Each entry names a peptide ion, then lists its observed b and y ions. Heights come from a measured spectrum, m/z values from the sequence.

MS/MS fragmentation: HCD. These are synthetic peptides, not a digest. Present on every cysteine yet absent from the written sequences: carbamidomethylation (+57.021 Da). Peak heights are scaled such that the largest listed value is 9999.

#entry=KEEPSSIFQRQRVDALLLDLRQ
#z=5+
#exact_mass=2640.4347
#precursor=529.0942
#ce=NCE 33
mz	int	label
147.076	564	y1
208.634	110	y3++
258.145	254	b2
266.148	337	y4++
303.178	1127	y2
322.690	709	y5++
387.187	520	b3
416.262	5449	y3
529.286	2436	b13+++
531.289	9999	y4
567.629	1882	b14+++
591.308	3518	b15+++
629.002	8549	b16+++
644.373	2998	y5
666.697	5991	b17+++
691.064	223	y17+++
704.392	276	b18+++
742.734	344	b19+++
757.457	207	y6
850.939	156	b14++
943.000	1227	b16++
999.542	276	b17++

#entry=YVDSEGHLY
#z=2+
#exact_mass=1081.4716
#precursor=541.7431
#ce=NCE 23
mz	int	label
182.081	231	y1
263.139	3398	b2
295.165	162	y2
378.166	648	b3
394.664	98	b7++
410.677	49	y7++
432.224	129	y3
451.206	234	b8++
460.211	139	y8++
465.198	134	b4
489.246	521	y4
594.241	98	b5
618.288	378	y5
651.262	20	b6
705.320	1155	y6
788.321	219	b7
820.347	9999	y7
901.405	193	b8
919.416	1081	y8

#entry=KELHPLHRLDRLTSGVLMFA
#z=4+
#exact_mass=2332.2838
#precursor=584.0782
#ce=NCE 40
mz	int	label
237.123	9999	y2
258.145	1042	b2
371.229	1246	b3
508.288	3242	b4
566.325	414	b14+++
580.316	465	y5
585.332	2339	b15+++
618.355	4954	b16+++
656.050	1595	b17+++
698.402	377	b11++
718.425	462	b6
848.984	2232	b14++
877.495	5637	b15++
927.029	9628	b16++
983.571	4590	b17++
1049.091	544	b18++
1239.696	446	b10

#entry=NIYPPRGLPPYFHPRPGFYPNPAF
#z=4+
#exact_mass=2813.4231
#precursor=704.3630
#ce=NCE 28
mz	int	label
166.086	2817	y1
228.134	3698	b2
237.123	231	y2
334.176	4587	y3
391.198	1105	b3
504.785	167	b9++
545.272	461	y5
553.311	180	b10++
700.349	269	y12++
708.377	274	b12++
757.393	1472	b19+++
776.907	804	b13++
789.744	799	b20+++
808.752	3733	y21+++
827.759	9999	b21+++
855.404	262	y7
855.415	262	y14++
860.110	204	b22+++
863.106	2080	y22+++
903.484	397	b15++
903.941	208	y15++
911.510	373	b8
952.468	440	y16++
1037.520	336	y18++
1054.055	592	b18++
1135.587	1819	b19++
1212.624	350	y21++
1241.134	1117	b21++
1262.632	822	y11
1415.747	424	b12